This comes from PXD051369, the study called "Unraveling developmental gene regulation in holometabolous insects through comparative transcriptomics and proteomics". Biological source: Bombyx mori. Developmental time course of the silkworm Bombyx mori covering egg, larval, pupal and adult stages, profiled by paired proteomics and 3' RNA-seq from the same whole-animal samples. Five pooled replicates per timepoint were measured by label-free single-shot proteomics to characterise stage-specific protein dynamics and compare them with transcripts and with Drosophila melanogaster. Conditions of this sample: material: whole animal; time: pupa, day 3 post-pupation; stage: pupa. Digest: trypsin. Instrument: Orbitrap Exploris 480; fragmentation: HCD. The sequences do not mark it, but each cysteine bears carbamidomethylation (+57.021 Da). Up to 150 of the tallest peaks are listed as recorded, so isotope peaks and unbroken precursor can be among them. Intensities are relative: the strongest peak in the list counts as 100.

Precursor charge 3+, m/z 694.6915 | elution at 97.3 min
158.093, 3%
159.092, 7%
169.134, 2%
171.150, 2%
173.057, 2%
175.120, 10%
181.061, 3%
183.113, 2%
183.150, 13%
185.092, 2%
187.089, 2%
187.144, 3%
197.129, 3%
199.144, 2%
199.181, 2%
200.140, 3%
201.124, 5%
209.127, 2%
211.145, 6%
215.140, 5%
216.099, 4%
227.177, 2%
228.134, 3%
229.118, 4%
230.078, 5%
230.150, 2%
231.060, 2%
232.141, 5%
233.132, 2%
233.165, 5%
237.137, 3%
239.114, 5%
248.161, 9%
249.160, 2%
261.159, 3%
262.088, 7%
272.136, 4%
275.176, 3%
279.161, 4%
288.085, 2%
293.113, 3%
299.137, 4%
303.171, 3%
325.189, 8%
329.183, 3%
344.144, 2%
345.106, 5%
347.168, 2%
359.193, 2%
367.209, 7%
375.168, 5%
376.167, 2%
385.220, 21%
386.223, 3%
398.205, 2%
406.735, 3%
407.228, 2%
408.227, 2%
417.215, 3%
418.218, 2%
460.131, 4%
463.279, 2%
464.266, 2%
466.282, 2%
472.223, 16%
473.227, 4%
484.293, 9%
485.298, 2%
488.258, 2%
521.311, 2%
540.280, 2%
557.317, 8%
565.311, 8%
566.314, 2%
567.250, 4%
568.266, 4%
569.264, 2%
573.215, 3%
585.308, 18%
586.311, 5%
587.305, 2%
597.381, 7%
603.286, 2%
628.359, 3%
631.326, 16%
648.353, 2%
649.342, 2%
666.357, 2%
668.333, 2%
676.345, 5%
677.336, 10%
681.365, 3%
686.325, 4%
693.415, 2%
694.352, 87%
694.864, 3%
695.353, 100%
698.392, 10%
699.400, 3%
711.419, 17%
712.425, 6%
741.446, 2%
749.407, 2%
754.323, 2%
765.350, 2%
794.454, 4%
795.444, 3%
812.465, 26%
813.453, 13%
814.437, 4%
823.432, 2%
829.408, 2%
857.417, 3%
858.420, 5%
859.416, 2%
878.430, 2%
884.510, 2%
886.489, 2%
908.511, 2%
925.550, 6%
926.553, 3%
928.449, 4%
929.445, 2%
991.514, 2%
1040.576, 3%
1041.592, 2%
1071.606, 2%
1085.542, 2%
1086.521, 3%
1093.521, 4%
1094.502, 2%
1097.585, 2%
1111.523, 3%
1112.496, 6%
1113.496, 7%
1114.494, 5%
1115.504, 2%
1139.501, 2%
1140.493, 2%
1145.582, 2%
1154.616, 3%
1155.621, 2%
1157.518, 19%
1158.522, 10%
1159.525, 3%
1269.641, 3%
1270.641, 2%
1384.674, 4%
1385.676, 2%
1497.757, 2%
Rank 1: PLNM(+15.99)ILDDGGDLTNLVHTK
Reliability: 99%
Other candidates: nothing close
Modified residues: oxidation on M4
Formula: C89H148N24O31S
Monoisotopic mass: 2081.0463 Da
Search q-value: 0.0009
Protein: Adenosylhomocysteinase (100101173, Q1HPU7)
Residues: 123-141
Species: Bombyx mori
Annotation:
y2: 248.161
y3: 385.220
y4: 484.293
y6: 711.419
y7: 812.465
y7++: 406.735
y8: 925.550
y8++: 463.279
y9: 1040.576
y11: 1154.616
y12: 1269.641
y13: 1384.674
y14: 1497.757
b2: 211.145
b3: 325.189
b4: 472.223
b5: 585.308
b6: 698.392
b8: 928.449
b11: 1157.518
y2-H2O: 230.150
y3-H2O: 367.209
y4-H2O: 466.282
y7-H2O: 794.454
y7-NH3: 795.444
b4-CH4SO: 408.227
b5-CH4SO: 521.311
b6-NH3: 681.365
b11-CH4SO: 1093.521
b11-H2O: 1139.501
a2: 183.150
a5: 557.317
internal DG: 173.057
internal LT-CO: 187.144
internal LT-H2O: 197.129
internal IL-CO: 199.181
internal LN-CO: 200.140
internal LD-CO: 201.124
internal LT: 215.140
internal TN: 216.099
internal IL: 227.177
internal LN: 228.134
internal LD: 229.118
internal DGG: 230.078
internal DD: 231.060
internal VH: 237.137
internal HT: 239.114
internal NM(+15.99): 262.088
internal DDG: 288.085
internal LTN: 329.183
internal LDD: 344.144
internal DDGG: 345.106
internal LNM(+15.99): 375.168
internal NLVH: 464.266
internal LNM(+15.99)I: 488.258
y3 iso1: 386.223
b4 iso1: 473.227
y4 iso1: 485.298
b5 iso1: 586.311
b6 iso1: 699.400
y6 iso1: 712.425
y8 iso1: 926.553
b8 iso1: 929.445
y11 iso1: 1155.621
b11 iso1: 1158.522
b11 iso2: 1159.525
y12 iso1: 1270.641
y13 iso1: 1385.676